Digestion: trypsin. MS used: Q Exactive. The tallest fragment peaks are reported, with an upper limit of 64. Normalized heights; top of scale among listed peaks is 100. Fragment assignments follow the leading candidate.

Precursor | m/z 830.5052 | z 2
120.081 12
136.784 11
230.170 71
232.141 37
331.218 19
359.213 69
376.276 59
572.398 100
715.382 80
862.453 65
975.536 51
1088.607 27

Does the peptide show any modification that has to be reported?
Yes, report a TMT 6/10/11-plex tag on the N-terminus and a TMT 6/10/11-plex tag on K11.

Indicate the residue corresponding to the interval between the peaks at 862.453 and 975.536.
Observed difference: 113.083. Matching residue: leucine or isoleucine (L/I). Residue mass: 113.084.

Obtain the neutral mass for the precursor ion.
Using (m/z − 1.00728) × 2, the mass is 1658.996 Da.

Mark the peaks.
- 120.081: F immonium
- 230.170: intact tag
- 331.218: a1
- 359.213: b1
- 376.276: y1
- 572.398: y3
- 715.382: b5
- 862.453: b6
- 975.536: b7

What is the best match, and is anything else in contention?
1. [+229.1629]-EIGADFLLPVK[+229.1629] [almost certain, 99%]

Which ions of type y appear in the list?
y1 and y3.

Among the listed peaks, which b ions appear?
b1, b5, b6 and b7.

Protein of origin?
Sorbitol dehydrogenase (sord, F1Q713), residues 211 to 221.